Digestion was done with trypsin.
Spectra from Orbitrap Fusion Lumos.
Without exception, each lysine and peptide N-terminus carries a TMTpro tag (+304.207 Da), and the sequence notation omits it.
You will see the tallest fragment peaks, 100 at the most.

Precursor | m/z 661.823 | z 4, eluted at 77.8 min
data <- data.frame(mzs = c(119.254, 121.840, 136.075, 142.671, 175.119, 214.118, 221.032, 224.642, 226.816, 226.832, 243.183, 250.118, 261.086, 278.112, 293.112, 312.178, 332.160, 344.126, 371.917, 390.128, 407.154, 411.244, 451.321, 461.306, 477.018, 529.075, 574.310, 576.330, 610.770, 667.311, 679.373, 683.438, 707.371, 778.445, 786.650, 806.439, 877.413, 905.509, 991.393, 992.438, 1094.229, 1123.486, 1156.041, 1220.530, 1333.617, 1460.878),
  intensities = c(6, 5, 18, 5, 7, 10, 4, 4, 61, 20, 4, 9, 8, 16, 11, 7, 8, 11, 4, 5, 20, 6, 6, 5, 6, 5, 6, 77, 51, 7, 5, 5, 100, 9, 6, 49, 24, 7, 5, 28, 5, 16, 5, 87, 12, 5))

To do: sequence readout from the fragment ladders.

Converting the precursor at m/z 661.823 (4+) to neutral mass gives 2643.263 Da.

y ladder, read from the C-terminal end, beginning with water plus a proton (19.018):
y1 175.119: +156.101 = R
y2 312.178: +137.059 = H
y3 411.244: +99.066 = V
y4 574.310: +163.066 = Y
y ion 877.413: +303.103 = a gap that this step does not resolve
y ion 992.438: +115.025 = D
y ion 1123.486: +131.048 = M
y ion 1220.530: +97.044 = P
y ion 1333.617: +113.087 = L/I
Subtracting the last y ion from MH+: 1310.65 = a gap that this step does not resolve

Starting from a proton (1.007), the b series reads from the N-terminus:
b ion 461.306: +460.299 = perhaps R, or G + V, after taking off the terminal +304.21 (order unknown)
b ion 576.330: +115.024 = D
b ion 707.371: +131.041 = M
b ion 806.439: +99.068 = V
b ion 905.509: +99.070 = V

Given the precursor mass, the b ion at 905.509 and the y ion at 1333.617 break bonds that are 406.15 apart: a gap that this step does not resolve

These steps get as far as <gap 460.299>DMVV<gap 406.15>LPMD<gap 303.103>YVHR, leaving the gaps open. Mass does not tell L from I, so L stands for either.

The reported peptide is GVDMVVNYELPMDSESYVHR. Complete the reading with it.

460.299 = [TMTpro]-GV (calculated 460.297)
406.15 = NYE (calculated 406.149)
303.103 = SES (calculated 303.107)
The peptide's calculated mass is 2643.263 Da.

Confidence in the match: firm
Peak assignments: [(136.075, "Imm-Y"), (175.119, "y1"), (214.118, "VN internal"), (250.118, "NY-CO internal"), (278.112, "NY internal"), (293.112, "YE internal"), (312.178, "y2"), (344.126, "PMD internal"), (407.154, "NYE internal"), (411.244, "y3"), (461.306, "b2"), (574.310, "y4"), (576.330, "b3"), (610.770, "y10^2+"), (667.311, "y11^2+"), (679.373, "a4"), (707.371, "b4"), (778.445, "a5"), (806.439, "b5"), (877.413, "y7"), (905.509, "b6"), (992.438, "y8"), (1123.486, "y9"), (1220.530, "y10"), (1333.617, "y11")]